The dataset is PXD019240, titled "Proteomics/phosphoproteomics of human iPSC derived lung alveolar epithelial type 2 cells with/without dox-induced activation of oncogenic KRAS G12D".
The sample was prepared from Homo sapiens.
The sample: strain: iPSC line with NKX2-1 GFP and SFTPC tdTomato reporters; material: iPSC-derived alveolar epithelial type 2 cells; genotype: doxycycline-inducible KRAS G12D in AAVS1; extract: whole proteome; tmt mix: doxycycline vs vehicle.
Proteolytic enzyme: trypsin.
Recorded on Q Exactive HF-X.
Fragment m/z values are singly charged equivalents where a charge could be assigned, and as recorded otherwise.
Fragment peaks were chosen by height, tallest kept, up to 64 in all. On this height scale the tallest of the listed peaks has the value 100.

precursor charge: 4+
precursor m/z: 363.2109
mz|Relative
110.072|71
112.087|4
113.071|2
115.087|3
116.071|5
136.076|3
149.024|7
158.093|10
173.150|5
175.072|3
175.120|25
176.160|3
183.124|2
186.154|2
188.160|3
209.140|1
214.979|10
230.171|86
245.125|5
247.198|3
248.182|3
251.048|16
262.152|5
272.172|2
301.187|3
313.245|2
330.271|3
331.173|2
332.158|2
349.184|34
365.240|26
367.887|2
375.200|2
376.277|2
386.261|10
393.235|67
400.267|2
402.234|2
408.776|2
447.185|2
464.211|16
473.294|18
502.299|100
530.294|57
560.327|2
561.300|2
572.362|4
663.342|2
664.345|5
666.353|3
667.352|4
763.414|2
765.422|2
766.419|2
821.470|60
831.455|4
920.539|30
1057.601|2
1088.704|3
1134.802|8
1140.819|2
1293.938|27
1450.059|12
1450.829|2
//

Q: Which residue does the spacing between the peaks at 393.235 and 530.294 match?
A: The match is histidine (H): gap 137.059, residue mass 137.059.

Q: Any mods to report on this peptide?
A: Yep: a TMT 6/10/11-plex tag on the N-terminus and a TMT 6/10/11-plex tag on K4.

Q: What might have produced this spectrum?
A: [TMT6plex]-YHVK[TMT6plex]DSSR
Estimated confidence: 99%

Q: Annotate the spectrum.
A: 110.072 H immonium, 112.087 R-17 immonium, 136.076 Y immonium, 158.093 y1-17, 175.072 internal-SS, 175.120 y1, 230.171 cleaved tag, 245.125 y2-17, 262.152 y2, 331.173 y3-18, 332.158 y3-17, 349.184 y3, 365.240 a1, 367.887 b5^3, 393.235 b1, 402.234 y5-18^2, 447.185 y4-17, 464.211 y4, 473.294 internal-K[TMT6plex]D, 502.299 a2, 530.294 b2, 560.327 internal-K[TMT6plex]DS, 572.362 internal-VK[TMT6plex]D, 821.470 y5, 920.539 y6, 1057.601 y7

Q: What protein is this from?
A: Eukaryotic translation initiation factor 3 subunit D (EIF3D, O15371), residues 455 to 462.

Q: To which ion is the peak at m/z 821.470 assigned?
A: mz=821.470; ion=y5; description=the last 5 residues (KDSSR), charge 1+

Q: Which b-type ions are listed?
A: b1, b2 and b5.

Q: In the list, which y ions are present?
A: y1, y2, y3, y4, y5, y6 and y7.